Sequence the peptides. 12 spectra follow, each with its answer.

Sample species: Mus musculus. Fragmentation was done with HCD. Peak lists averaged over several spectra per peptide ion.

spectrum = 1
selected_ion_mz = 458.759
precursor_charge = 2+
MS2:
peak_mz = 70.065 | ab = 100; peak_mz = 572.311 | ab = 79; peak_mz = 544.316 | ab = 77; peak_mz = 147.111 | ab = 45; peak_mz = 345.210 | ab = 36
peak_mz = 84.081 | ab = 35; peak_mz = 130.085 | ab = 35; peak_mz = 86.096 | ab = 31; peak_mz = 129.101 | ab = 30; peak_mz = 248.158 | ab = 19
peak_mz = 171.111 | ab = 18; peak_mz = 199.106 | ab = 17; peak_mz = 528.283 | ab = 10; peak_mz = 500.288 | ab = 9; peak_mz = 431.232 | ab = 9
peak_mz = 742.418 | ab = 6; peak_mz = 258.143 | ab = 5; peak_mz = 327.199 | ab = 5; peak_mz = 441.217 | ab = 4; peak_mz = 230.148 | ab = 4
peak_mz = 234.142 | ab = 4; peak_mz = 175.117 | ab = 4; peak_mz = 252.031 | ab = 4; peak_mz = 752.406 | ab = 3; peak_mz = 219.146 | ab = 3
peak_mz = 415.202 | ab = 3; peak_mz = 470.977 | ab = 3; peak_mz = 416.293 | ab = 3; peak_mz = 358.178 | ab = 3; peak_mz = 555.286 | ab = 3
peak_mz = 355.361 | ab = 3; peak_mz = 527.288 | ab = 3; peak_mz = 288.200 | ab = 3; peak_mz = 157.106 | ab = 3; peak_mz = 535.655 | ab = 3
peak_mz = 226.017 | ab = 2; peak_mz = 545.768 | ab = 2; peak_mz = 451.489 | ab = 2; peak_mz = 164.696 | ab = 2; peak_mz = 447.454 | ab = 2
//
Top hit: EKDKAPTK (confidence 0.99)
Bonds covered: 4 of 7 | Residues whose order the peaks leave open: E1-K2, D3-A5
Assignments:
147.11	y1
248.16	y2
345.21	y3
258.14	b2
129.10	y1-H2O
130.09	y1-NH3
327.20	y3-H2O
230.15	a2
171.11	internal PT-CO
199.11	internal PT
70.07	immonium P
84.08	immonium K-NH3

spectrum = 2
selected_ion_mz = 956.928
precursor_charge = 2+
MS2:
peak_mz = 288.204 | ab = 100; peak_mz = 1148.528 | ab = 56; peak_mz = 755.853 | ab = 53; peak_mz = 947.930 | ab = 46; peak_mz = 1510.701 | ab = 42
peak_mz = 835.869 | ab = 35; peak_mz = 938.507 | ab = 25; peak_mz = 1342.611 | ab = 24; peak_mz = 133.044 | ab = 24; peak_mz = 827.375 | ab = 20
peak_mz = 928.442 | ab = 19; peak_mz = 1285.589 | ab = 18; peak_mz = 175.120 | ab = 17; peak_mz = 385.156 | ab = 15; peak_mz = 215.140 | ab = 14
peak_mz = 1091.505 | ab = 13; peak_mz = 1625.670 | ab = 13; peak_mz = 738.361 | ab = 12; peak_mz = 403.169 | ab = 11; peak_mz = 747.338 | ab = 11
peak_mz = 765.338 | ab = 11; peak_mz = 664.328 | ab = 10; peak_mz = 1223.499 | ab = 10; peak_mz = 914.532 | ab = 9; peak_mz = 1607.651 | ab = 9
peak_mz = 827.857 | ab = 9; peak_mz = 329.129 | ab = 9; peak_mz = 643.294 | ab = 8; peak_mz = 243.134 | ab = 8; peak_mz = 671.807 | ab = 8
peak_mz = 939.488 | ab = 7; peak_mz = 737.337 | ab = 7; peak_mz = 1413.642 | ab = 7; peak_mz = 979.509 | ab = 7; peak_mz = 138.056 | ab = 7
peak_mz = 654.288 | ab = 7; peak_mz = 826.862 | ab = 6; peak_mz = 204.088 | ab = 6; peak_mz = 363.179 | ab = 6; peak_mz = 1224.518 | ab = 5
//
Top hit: EIC(cam)PAGHGYTYSSSDIR (confidence 0.99)
Bonds covered: 11 of 16 | Residues whose order the peaks leave open: E1-I2, T10-Y11, S12-D15
Assignments:
175.12	y1
288.20	y2
664.33	y6
928.44	y8
1091.51	y9
1148.53	y10
1285.59	y11
643.29	y11++
1342.61	y12
671.81	y12++
1413.64	y13
1510.70	y14
755.85	y14++
835.87	y15++
243.13	b2
403.17	b3
765.34	b7
1625.67	b15
826.86	y15-H2O++
385.16	b3-H2O
1607.65	b15-H2O
215.14	a2
737.34	a7
947.93	prec-H2O++
329.13	internal C(cam)PA
363.18	internal PAGH
133.04	immonium C(cam)

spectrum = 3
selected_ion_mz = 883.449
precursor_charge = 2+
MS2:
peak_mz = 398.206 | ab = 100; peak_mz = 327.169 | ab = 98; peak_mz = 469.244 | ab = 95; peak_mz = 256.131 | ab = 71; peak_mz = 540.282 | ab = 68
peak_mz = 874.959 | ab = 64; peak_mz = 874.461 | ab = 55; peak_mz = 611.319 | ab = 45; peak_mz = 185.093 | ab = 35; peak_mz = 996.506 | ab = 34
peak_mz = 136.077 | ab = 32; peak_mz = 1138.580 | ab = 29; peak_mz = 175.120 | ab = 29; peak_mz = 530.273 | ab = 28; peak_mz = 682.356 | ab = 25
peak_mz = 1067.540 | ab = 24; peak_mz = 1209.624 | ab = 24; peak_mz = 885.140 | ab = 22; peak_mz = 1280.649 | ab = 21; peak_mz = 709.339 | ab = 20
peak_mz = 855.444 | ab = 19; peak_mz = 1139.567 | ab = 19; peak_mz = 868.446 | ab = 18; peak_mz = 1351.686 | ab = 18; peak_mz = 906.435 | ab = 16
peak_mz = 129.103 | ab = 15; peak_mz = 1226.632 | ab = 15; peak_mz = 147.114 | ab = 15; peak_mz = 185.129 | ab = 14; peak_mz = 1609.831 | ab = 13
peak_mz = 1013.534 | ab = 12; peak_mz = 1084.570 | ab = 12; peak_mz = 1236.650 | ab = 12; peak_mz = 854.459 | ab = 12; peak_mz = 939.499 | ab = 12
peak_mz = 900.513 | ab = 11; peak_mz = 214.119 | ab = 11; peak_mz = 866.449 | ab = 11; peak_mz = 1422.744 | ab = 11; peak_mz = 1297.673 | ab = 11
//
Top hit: RRDEAAAAASGAGHRGGR (confidence 0.90)
Bonds covered: 7 of 17 | Residues whose order the peaks leave open: R2-E4, S10-G17
Assignments:
175.12	y1
854.46	y9
996.51	y11
1067.54	y12
1138.58	y13
1209.62	y14
1609.83	y17
874.46	prec-H2O++
874.96	prec-NH3++
214.12	internal AAA
1139.57	y13 isotope

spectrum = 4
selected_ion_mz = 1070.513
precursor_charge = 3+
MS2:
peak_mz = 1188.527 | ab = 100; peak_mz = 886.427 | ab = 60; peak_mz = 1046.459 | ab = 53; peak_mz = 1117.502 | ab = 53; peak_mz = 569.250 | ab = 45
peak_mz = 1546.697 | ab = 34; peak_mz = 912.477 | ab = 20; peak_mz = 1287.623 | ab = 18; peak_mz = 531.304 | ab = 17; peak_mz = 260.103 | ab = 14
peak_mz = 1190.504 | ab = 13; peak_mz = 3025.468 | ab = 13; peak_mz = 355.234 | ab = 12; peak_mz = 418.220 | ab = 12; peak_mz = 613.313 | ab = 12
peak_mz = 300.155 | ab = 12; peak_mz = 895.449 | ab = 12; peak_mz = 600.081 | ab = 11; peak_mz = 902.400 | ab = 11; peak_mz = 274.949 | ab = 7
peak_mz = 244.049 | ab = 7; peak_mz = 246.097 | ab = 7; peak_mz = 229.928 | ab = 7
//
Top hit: Q(pyro)LISGNLDAPEGGLDAIM(ox)QVAAC(cam)PEEIGWR (confidence 0.90)
Bonds covered: 8 of 29 | Residues whose order the peaks leave open: Q1-A9, P10-Q19, P24-E26, G28-R30
Assignments:
418.22	y3
531.30	y4
886.43	y7
1046.46	y8
1117.50	y9
1188.53	y10
1287.62	y11
895.45	b9
300.16	internal LDA
569.25	internal PEGGLD

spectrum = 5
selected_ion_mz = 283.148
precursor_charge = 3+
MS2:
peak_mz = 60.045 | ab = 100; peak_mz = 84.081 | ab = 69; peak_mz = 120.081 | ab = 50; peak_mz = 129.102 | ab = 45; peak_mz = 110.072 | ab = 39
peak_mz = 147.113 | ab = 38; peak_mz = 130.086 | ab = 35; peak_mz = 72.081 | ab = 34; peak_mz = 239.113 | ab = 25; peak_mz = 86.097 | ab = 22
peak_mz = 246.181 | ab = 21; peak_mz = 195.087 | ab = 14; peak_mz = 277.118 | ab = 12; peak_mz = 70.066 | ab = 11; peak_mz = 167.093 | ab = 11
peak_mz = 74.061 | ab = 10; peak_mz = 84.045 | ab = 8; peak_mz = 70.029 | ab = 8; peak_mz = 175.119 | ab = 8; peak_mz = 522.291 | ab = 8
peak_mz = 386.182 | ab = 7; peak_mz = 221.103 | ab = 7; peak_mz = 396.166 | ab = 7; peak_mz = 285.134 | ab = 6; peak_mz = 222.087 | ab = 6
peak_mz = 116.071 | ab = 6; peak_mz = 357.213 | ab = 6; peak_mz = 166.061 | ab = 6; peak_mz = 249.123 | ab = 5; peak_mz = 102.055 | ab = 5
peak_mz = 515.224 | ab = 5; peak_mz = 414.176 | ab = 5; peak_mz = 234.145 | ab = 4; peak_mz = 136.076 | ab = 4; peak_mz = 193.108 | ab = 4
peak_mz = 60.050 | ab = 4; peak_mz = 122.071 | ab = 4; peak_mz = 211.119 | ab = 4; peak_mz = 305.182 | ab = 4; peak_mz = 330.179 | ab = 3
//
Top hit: STHFEVK (confidence 0.99)
Bonds covered: 4 of 6 | Residues whose order the peaks leave open: S1-T2, F4-E5
Assignments:
147.11	y1
74.06	y1++
246.18	y2
522.29	y4
330.18	y5++
129.10	y1-H2O
130.09	y1-NH3
357.21	y3-H2O
60.05	a1
211.12	internal TH-CO
221.10	internal TH-H2O
239.11	internal TH
249.12	internal FE-CO
277.12	internal FE
285.13	internal HF
386.18	internal THF
396.17	internal HFE-H2O
414.18	internal HFE
515.22	internal THFE
72.08	immonium V
84.05	immonium E-H2O
84.08	immonium K-NH3
102.06	immonium E
110.07	immonium H
120.08	immonium F

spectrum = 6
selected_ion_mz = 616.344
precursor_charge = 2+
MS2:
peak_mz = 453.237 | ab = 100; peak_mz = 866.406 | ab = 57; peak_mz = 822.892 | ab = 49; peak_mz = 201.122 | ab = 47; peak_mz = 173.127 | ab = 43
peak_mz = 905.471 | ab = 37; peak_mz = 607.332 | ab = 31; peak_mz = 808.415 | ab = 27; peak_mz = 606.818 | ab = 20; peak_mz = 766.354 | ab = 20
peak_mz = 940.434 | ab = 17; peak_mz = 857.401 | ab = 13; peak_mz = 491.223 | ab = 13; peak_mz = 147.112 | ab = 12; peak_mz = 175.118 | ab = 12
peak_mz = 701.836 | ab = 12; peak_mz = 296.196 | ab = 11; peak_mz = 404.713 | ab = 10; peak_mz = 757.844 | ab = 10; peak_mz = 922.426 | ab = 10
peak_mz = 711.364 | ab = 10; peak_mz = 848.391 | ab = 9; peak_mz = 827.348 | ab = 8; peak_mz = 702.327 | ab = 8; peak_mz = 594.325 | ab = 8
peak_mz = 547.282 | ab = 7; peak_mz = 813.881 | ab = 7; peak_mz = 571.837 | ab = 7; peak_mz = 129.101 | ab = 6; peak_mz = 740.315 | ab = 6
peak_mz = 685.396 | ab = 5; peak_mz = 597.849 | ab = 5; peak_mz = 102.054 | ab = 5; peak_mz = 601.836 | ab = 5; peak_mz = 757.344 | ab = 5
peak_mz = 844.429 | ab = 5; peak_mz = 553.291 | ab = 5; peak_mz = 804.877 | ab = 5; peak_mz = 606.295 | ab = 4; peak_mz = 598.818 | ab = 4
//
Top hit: KPTPGPRWHR (confidence 0.90)
Bonds covered: 3 of 9 | Residues whose order the peaks leave open: K1-T3, G5-H9
Assignments:
175.12	y1
808.42	y6
404.71	y6++
905.47	y7
453.24	y7++
607.33	prec-H2O++

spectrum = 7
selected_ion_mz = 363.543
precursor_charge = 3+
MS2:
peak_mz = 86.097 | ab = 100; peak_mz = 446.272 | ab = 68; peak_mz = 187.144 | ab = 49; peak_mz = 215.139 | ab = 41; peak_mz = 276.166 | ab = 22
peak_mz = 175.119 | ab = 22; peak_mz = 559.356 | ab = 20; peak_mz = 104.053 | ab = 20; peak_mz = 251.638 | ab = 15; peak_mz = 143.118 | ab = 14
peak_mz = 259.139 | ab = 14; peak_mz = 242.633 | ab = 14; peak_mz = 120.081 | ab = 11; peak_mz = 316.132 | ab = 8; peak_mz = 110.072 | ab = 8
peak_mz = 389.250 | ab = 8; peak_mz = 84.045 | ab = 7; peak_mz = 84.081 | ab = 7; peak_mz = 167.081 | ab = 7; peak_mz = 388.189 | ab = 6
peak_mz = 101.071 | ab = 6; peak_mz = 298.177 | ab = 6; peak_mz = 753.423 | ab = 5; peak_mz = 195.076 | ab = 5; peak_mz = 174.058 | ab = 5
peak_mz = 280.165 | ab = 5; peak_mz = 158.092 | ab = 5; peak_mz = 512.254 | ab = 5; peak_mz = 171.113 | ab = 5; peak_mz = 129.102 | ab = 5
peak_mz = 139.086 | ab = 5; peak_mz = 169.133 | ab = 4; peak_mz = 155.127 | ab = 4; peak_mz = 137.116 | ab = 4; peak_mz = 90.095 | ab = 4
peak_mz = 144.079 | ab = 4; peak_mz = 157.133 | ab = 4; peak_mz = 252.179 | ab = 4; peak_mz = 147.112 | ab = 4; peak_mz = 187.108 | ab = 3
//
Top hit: TLMSPLGITR (confidence 0.99)
Bonds covered: 6 of 9 | Residues whose order the peaks leave open: T1-L2, M3-P5
Assignments:
175.12	y1
276.17	y2
389.25	y3
446.27	y4
559.36	y5
215.14	b2
158.09	y1-NH3
259.14	y2-NH3
512.25	b5-H2O
187.14	a2
143.12	internal LG-CO
171.11	internal LG
280.17	internal SPL-H2O
298.18	internal SPL
316.13	internal MSP
86.10	immonium L/I
104.05	immonium M

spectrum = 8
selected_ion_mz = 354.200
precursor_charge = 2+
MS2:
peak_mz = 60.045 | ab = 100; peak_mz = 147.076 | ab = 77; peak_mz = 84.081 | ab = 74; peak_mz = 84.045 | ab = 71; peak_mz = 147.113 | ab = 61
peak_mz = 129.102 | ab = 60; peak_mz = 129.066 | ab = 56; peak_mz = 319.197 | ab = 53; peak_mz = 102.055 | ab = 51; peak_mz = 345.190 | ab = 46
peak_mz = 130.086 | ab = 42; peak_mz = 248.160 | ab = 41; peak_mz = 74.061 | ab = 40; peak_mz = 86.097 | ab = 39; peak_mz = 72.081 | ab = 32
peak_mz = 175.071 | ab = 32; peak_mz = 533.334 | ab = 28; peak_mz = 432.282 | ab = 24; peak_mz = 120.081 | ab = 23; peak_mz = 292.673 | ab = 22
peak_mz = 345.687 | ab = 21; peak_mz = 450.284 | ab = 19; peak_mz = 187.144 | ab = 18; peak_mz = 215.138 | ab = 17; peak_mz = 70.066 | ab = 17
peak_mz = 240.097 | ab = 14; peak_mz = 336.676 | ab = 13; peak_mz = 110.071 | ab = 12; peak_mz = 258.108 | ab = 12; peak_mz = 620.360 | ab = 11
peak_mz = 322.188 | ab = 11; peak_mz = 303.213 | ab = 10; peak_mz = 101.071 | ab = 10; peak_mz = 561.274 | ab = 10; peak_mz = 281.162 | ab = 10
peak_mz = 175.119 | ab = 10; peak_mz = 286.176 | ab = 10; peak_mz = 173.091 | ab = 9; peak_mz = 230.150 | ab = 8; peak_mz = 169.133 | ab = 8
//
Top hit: SSTIATK (confidence 0.99)
Bonds covered: 6 of 6 | Residues whose order the peaks leave open: none
Assignments:
147.11	y1
248.16	y2
319.20	y3
432.28	y4
533.33	y5
620.36	y6
175.07	b2
129.10	y1-H2O
130.09	y1-NH3
230.15	y2-H2O
258.11	b3-H2O
60.05	a1
147.08	a2
345.69	prec-NH3++
173.09	internal AT
187.14	internal TI-CO
215.14	internal TI
286.18	internal TIA
74.06	immonium T
84.08	immonium K-NH3
86.10	immonium L/I

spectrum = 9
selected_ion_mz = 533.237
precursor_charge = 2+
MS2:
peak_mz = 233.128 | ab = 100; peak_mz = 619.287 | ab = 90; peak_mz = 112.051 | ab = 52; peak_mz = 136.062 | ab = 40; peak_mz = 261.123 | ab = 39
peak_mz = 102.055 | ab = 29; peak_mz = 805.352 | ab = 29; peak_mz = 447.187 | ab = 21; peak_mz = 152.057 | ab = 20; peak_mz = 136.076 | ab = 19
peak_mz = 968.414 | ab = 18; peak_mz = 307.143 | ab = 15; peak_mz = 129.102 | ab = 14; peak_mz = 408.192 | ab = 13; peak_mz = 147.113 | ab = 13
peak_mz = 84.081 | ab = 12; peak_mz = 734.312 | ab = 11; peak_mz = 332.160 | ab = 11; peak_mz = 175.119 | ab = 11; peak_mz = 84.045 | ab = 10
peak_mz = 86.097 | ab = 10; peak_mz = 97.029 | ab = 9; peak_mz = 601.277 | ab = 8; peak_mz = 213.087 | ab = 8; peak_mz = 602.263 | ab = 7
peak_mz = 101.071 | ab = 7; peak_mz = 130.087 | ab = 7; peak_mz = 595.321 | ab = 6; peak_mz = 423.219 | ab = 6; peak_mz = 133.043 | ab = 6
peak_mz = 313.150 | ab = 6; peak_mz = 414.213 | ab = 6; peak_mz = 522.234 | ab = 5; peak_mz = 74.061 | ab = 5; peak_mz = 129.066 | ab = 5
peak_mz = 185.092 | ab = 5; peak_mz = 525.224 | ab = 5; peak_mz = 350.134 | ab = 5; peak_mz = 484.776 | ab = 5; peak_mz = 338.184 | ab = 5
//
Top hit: PYADPNTC(cam)K (confidence 0.99)
Bonds covered: 8 of 8 | Residues whose order the peaks leave open: none
Assignments:
147.11	y1
307.14	y2
408.19	y3
522.23	y4
619.29	y5
734.31	y6
805.35	y7
968.41	y8
261.12	b2
332.16	b3
447.19	b4
129.10	y1-H2O
130.09	y1-NH3
601.28	y5-H2O
602.26	y5-NH3
233.13	a2
185.09	internal DP-CO
213.09	internal DP
313.15	internal PNT
350.13	internal YAD
74.06	immonium T
84.08	immonium K-NH3
133.04	immonium C(cam)
136.08	immonium Y

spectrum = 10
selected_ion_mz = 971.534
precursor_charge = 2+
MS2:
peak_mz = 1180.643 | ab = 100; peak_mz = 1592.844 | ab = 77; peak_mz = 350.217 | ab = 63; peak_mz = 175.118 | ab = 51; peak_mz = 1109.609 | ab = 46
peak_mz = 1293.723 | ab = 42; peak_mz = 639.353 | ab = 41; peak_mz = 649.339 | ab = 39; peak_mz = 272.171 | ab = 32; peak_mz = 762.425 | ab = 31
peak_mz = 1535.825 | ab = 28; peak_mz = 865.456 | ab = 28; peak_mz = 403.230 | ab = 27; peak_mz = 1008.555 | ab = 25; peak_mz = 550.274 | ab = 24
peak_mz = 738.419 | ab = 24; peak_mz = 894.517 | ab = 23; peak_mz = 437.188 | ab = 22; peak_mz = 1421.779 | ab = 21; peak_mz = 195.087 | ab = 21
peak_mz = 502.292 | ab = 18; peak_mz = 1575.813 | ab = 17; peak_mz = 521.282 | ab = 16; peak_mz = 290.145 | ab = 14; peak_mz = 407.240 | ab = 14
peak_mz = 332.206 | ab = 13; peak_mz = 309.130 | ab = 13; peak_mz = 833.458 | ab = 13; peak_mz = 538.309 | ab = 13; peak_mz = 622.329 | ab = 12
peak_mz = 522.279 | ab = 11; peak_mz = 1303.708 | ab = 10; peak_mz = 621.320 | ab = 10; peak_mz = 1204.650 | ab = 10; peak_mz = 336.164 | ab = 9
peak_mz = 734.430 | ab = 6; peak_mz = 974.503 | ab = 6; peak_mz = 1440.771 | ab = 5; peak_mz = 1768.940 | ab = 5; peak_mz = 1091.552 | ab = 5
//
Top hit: VIHGNQIATNGVVHVIDR (confidence 0.99)
Bonds covered: 15 of 17 | Residues whose order the peaks leave open: V1-I2, G11-V12
Assignments:
175.12	y1
290.15	y2
403.23	y3
502.29	y4
639.35	y5
738.42	y6
894.52	y8
1008.56	y9
1109.61	y10
1180.64	y11
1293.72	y12
1421.78	y13
1535.83	y14
1592.84	y15
865.46	y16++
350.22	b3
407.24	b4
521.28	b5
649.34	b6
762.43	b7
833.46	b8
1204.65	b12
1303.71	b13
1440.77	b14
622.33	y5-NH3
1575.81	y15-NH3
332.21	b3-H2O
734.43	a7
195.09	internal HG
309.13	internal HGN
437.19	internal HGNQ
522.28	b5 isotope

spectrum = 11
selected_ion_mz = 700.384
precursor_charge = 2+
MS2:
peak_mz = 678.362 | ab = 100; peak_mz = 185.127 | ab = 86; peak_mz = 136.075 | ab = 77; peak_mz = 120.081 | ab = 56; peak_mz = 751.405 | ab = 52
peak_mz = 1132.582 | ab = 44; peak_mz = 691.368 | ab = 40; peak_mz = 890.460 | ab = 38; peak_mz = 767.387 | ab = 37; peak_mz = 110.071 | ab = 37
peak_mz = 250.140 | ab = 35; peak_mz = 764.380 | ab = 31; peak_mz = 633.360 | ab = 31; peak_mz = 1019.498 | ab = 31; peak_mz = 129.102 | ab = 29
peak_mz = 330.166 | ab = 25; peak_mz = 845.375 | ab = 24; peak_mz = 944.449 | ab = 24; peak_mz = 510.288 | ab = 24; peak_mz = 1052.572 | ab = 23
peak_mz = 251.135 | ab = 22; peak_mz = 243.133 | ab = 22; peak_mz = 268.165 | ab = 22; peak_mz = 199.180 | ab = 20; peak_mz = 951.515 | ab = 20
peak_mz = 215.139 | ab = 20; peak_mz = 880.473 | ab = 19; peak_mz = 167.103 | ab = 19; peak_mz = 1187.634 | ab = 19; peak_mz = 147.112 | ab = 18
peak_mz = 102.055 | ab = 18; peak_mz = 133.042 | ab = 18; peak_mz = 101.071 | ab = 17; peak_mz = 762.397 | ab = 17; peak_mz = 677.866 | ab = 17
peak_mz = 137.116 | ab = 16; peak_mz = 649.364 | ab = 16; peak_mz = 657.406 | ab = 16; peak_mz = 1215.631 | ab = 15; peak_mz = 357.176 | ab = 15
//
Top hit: Q(pyro)RLEKLIMEEK (confidence 0.85)
Bonds covered: 3 of 10 | Residues whose order the peaks leave open: Q1-L3, E4-K5, L6-E10
Assignments:
147.11	y1
762.40	y6
510.29	y8++
129.10	y1-H2O
250.14	b2-H2O
691.37	prec-H2O++
102.06	immonium E

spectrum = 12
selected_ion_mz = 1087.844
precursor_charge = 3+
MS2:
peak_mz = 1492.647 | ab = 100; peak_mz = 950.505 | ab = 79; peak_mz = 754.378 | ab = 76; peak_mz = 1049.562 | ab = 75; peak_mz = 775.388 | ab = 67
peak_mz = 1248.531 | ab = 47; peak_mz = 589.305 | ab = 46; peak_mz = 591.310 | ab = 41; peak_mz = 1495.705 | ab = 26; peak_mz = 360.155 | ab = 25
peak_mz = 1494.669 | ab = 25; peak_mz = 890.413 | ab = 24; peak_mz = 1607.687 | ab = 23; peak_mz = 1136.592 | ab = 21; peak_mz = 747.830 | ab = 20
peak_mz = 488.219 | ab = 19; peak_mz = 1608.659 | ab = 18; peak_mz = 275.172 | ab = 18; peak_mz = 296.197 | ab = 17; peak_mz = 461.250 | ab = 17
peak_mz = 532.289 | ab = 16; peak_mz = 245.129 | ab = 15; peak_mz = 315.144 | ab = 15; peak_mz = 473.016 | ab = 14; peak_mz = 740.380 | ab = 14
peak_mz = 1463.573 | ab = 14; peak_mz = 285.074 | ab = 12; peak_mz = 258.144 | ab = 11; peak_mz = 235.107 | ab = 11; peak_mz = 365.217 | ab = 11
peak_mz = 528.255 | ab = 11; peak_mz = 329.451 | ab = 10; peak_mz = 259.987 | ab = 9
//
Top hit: YKSFVQNYPVVSIEDPFDQDDWGAWQK (confidence 0.90)
Bonds covered: 9 of 26 | Residues whose order the peaks leave open: Y1-E14, P16-F17, D18-D20, Q26-K27
Assignments:
275.17	y2
461.25	y3
532.29	y4
589.31	y5
775.39	y6
890.41	y7
1248.53	y10
1492.65	y12
1607.69	y13
258.14	y2-NH3
235.11	internal SF
245.13	internal PF
296.20	internal PVV
315.14	internal WQ
360.16	internal DPF
488.22	internal PFDQ